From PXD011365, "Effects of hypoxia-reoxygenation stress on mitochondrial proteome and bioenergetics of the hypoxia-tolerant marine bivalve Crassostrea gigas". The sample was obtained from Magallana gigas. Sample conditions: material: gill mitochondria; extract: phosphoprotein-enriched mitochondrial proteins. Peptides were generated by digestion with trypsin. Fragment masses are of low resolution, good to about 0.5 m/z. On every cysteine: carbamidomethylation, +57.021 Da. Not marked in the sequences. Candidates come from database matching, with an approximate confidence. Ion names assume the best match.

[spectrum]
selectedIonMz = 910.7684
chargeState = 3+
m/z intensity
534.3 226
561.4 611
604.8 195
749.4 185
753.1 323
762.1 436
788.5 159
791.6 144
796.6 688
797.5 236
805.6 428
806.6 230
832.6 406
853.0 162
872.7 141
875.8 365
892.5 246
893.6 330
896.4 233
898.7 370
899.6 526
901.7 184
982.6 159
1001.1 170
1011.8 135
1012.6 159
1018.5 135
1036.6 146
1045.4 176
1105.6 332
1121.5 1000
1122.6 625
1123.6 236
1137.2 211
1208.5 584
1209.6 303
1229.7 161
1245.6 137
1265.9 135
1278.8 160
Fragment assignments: 749.4 (y6), 896.4 (y7), 1121.5 (y9), 561.4 (y9++), 1208.5 (y10), 604.8 (y10++), 762.1 (b13++), 805.6 (b14++), 1278.8 (b22++), 534.3 (b5-H2O), 796.6 (b14-H2O++), 982.6 (b17-H2O++), 1122.6 (y9 isotope), 1209.6 (y10 isotope)
Rank 1: ELHTAFQTFGYNLSPQFCDTVVR - 90%
Modifications: only the fixed ones
Precursor error: -2.7 ppm
Bond coverage: 5 of 22
Neutral mass: 2729.283 Da
Order taken from the database: E1-L13, P15-Q16, C18-V22